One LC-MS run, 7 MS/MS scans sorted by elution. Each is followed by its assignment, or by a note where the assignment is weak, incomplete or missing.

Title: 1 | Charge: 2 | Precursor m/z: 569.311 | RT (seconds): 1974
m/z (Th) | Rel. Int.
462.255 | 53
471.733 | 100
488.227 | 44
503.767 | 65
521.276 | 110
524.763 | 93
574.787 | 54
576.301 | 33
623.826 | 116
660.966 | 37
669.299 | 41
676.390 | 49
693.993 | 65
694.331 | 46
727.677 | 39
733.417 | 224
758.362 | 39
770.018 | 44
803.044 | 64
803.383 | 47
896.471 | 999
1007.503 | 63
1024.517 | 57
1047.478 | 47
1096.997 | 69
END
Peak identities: 462.255 y3+ | 676.390 y5+ | 733.417 y6+ | 896.471 y7+ | 1024.517 y8+ | 1007.503 y8-NH3+ | 503.767 y8-H2O++
Top candidate: IQYGTLC[Carbamidomethyl]IR[Methyl]
Confidence: strong, 85%

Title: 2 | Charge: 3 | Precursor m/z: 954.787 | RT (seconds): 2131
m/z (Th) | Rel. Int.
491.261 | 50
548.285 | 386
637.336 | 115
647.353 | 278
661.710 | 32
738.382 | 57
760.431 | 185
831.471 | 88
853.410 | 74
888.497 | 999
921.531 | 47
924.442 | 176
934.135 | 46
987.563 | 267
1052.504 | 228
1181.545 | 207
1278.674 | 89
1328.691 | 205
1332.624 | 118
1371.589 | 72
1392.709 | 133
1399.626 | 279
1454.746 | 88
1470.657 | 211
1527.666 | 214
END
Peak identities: 491.261 y4+ | 548.285 y5+ | 647.353 y6+ | 760.431 y7+ | 831.471 y8+ | 888.497 y9+ | 987.563 y10+ | 1278.674 y13+ | 1392.709 y15+ | 637.336 b6+ | 738.382 b7+ | 853.410 b8+ | 924.442 b9+ | 1052.504 b10+ | 1181.545 b11+ | 1399.626 b12+ | 1470.657 b13+ | 1527.666 b14+
Top candidate: DAVTHLTDAQEW[Dioxidation]AGGGSM[Oxidation]VGALVGSTQR
Confidence: strong, 90%

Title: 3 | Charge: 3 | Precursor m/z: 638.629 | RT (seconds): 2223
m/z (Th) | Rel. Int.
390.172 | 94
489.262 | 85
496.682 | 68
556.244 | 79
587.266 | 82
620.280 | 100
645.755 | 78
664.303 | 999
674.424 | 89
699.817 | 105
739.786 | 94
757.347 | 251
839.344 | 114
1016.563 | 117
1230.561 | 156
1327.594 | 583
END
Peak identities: 390.172 y3+ | 620.280 y5+ | 757.347 y6+ | 1327.594 y11+ | 664.303 y11++ | 699.817 y12++ | 587.266 b6+
Top candidate: ITADDAPGETWHMVFSH
Confidence: strong, 90%

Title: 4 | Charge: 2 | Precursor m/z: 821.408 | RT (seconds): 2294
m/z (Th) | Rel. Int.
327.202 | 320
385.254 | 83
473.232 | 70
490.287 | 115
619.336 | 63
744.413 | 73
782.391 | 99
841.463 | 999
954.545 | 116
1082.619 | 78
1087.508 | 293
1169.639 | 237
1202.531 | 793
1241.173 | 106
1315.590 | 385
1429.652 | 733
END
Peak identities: 490.287 y4+ | 619.336 y5+ | 782.391 y6+ | 1087.508 y8+ | 1202.531 y9+ | 1315.590 y10+ | 1429.652 y11+ | 327.202 b3+
Top candidate: LVNLDSW[Dioxidation]YELETK
Confidence: strong, 90%

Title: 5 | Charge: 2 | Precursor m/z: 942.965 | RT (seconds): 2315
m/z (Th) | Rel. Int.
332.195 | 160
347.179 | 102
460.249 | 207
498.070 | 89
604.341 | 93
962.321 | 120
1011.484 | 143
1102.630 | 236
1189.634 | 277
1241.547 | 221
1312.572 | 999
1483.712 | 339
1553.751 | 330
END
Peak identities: 1011.484 y9+ | 1241.547 y11+ | 1312.572 y12+ | 1553.751 y15+ | 332.195 b3+ | 460.249 b5+
Top candidate: AFIAGIADDNGYGW[Dioxidation]AIAK
Confidence: very weak, 35%

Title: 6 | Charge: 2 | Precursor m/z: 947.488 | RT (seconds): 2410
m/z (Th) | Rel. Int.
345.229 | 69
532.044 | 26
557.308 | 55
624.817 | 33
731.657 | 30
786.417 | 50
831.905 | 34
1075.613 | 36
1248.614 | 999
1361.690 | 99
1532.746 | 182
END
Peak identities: 345.229 y3+ | 557.308 y5+ | 786.417 y7+ | 1248.614 y10+ | 624.817 y10++ | 1361.690 y11+ | 1532.746 y13+
Top candidate: VYVGNLPW[Dioxidation]FTQPDGLR
Confidence: weak, 40%

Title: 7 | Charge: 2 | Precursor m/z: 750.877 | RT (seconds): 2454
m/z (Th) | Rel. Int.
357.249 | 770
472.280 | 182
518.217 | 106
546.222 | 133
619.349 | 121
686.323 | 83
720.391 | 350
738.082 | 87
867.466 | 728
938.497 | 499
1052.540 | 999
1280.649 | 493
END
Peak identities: 357.249 y3+ | 472.280 y4+ | 619.349 y5+ | 720.391 y6+ | 867.466 y7+ | 938.497 y8+ | 1052.540 y9+ | 1280.649 y11+ | 546.222 b5-NH3+
Top candidate: GYDLNAFTFDPIK
Confidence: very strong, 99%

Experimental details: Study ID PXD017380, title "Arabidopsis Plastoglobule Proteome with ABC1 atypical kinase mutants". Sample source (organism): Arabidopsis thaliana. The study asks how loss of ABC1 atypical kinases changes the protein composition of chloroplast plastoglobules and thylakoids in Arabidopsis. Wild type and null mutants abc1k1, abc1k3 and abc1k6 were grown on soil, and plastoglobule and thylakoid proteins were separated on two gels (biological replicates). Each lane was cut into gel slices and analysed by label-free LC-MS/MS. Thylakoids pelleted from leaf homogenate; plastoglobules released by sonication and floated on sucrose, lyophilized; SDS-PAGE, lanes cut into 7 or 9 slices, in-gel trypsin digestion; label-free nano-LC-MS/MS on Q Exactive. Experimental condition: strain: Col-0; time: 2.5 weeks growth; medium: soil, 16 hour photoperiod. The proteins underwent trypsin digestion. The mass spectrometer used for acquisition was Q Exactive.